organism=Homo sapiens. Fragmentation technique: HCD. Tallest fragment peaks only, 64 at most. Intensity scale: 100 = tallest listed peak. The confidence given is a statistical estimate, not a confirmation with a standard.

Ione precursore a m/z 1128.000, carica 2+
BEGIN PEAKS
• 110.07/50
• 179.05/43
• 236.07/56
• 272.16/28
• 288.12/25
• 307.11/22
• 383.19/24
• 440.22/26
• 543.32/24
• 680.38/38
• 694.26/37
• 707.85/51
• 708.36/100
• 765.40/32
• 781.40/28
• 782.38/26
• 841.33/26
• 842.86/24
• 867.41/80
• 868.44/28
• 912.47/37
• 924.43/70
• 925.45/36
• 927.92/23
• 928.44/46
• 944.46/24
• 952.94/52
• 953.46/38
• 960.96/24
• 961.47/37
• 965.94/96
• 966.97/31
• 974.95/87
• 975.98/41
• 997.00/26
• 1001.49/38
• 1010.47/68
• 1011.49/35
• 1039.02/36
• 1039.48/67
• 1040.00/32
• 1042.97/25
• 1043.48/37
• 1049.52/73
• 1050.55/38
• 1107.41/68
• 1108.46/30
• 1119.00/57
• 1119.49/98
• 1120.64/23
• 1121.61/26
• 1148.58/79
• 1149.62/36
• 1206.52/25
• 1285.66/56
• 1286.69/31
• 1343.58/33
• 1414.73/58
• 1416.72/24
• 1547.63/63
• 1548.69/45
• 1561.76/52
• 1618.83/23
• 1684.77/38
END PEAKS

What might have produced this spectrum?
* GLTEGLHGFHVHEFGDNTAGC(+57.02) (prob. 0.99)

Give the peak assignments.
| m/z | ion |
|---|---|
| 110.07 | imm. H |
| 179.05 | y1+ |
| 236.07 | y2+ |
| 272.16 | b3+ |
| 288.12 | int TEG |
| 307.11 | y3+ |
| 383.19 | b4-H2O+ |
| 440.22 | b5-H2O+ |
| 694.26 | y7+ |
| 707.85 | b13++ |
| 708.36 | b7+ |
| 841.33 | y8+ |
| 842.86 | y15++ |
| 867.41 | b16++ |
| 912.47 | b9+ |
| 924.43 | b17++ |
| 965.94 | b18-H2O++ |
| 974.95 | b18++ |
| 1010.47 | b19++ |
| 1042.97 | y19++ |
| 1043.48 | y19++ M+1 |
| 1049.52 | b10+ |
| 1107.41 | y10+ |
| 1119.00 | prec-H2O++ |
| 1119.49 | prec-NH3++ |
| 1148.58 | b11+ |
| 1285.66 | b12+ |
| 1547.63 | y14+ |
| 1561.76 | b14+ |

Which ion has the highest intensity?
You are looking at b7+ at m/z 708.36, which corresponds to the first 7 residues (GLTEGLH), charge 1+.

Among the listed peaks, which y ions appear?
y1, y2, y3, y7, y8, y10, y14, y15 and y19.

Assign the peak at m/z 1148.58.
The identity of the m/z 1148.58 peak is b11+: the first 11 residues (GLTEGLHGFHV), charge 1+.